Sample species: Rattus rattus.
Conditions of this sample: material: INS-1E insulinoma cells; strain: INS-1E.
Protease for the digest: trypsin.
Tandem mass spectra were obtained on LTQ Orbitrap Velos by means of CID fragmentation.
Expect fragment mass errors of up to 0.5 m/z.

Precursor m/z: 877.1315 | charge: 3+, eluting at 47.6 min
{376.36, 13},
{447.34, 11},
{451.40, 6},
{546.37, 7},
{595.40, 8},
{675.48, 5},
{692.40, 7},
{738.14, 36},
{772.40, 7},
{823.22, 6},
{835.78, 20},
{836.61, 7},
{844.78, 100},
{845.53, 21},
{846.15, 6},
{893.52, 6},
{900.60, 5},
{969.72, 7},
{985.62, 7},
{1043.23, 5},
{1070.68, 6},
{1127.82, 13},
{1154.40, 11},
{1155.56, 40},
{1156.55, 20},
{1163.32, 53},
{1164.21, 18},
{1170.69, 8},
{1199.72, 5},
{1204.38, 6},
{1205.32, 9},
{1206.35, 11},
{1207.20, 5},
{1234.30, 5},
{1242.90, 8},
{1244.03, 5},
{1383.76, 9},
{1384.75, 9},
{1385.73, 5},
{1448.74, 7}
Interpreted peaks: y1 at 451.40, y3 at 595.40, y6 at 985.62, y8^2 at 738.14, y14^2 at 1127.82, b1 at 376.36, b2 at 447.34, b3 at 546.37, b4 at 675.48, b5 at 893.52, b7 at 1155.56, b9^2 at 823.22, b7 iso1 at 1156.55
Putative IDs: {"[+304.2054]-AAVEW[+31.9898]FDGK[+304.2054]DFQGSK[+304.2054]": 0.90}
Modifications: an iTRAQ 8-plex tag on the N-terminus, dioxidation on W5, an iTRAQ 8-plex tag on K9 and an iTRAQ 8-plex tag on K15 | Formula: C98[13C]21H181N28[15N]3O35 | Calculated monoisotopic mass: 2628.3952 Da | Explained intensity: 33% | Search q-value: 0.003 | From protein: EWS RNA-binding protein 1 (Ewsr1, A0A140UHY3) | Residues: 431-445